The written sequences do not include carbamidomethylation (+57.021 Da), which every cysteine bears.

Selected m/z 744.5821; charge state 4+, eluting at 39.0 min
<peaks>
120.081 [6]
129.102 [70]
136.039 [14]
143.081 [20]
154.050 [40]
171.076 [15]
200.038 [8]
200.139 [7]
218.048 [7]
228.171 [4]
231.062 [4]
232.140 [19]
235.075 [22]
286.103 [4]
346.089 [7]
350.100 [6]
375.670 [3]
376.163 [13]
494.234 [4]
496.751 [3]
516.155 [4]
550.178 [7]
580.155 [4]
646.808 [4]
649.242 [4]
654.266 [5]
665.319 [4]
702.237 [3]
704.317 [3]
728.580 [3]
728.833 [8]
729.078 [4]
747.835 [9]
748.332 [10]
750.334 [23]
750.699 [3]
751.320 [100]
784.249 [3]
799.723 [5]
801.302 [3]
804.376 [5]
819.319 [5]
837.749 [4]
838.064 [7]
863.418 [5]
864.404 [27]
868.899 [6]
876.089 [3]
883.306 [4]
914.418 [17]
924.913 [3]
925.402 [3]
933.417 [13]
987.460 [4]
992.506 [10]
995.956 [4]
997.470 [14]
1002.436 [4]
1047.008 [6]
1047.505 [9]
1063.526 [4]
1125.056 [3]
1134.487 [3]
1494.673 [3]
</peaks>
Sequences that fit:
#1 SM(+15.99)DDDFGVVKEEISDDNAKLPCFN(+0.98)GR (almost certain)
Modifications: oxidation on M2 and deamidation on N24
Elemental formula: C124H191N33O48S2
Calculated monoisotopic mass: 2974.2961 Da
Backbone bonds with an ion: 21 of 25
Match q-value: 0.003
Protein match: Segment polarity protein dishevelled homolog DVL-3 (DVL3, Q92997)
Annotated peaks:
<peaks>
120.081 [6] Imm-F
129.102 [70] none
136.039 [14] none
143.081 [20] none
154.050 [40] none
171.076 [15] b2-CH4SO
200.038 [8] none
200.139 [7] internal AK
218.048 [7] none
228.171 [4] internal VK
231.062 [4] internal DD
232.140 [19] y2
235.075 [22] b2
286.103 [4] b3-CH4SO
346.089 [7] internal DDD
350.100 [6] b3
375.670 [3] none
376.163 [13] y6 2+
494.234 [4] y4
496.751 [3] y8 2+
516.155 [4] b5-CH4SO
550.178 [7] none
580.155 [4] b5
646.808 [4] y11 2+
649.242 [4] none
654.266 [5] y5
665.319 [4] y17 3+
702.237 [3] none
704.317 [3] y12 2+
728.580 [3] parent-CH4SO 4+
728.833 [8] parent-CH4SO 4+ isotope
729.078 [4] parent-CH4SO 4+ 2nd isotope
747.835 [9] y13 2+
748.332 [10] y13 2+ isotope
750.334 [23] none
750.699 [3] none
751.320 [100] y6
784.249 [3] b7
799.723 [5] none
801.302 [3] none
804.376 [5] y14 2+
819.319 [5] b8-CH4SO
837.749 [4] y22 3+
838.064 [7] none
863.418 [5] none
864.404 [27] y7
868.899 [6] y15 2+
876.089 [3] y23 3+
883.306 [4] b8
914.418 [17] y24 3+
924.913 [3] y16-NH3 2+
925.402 [3] none
933.417 [13] y16 2+
987.460 [4] none
992.506 [10] y8
995.956 [4] none
997.470 [14] y17 2+
1002.436 [4] none
1047.008 [6] y18 2+
1047.505 [9] y18 2+ isotope
1063.526 [4] y9
1125.056 [3] y20 2+
1134.487 [3] none
1494.673 [3] y13
</peaks>

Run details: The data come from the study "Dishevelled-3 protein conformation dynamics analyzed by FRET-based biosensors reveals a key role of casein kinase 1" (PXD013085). The sample derives from Homo sapiens. The sample: strain: HEK293; material: immunoprecipitated FLAG-DVL3 gel band from cells; genotype: FLAG-DVL3 overexpression; extract: TiO2 phosphopeptide enrichment; method: nanoLC-MS/MS DDA HCD, 65 min gradient. Digestion of the proteins employed trypsin. Dissociation method: HCD.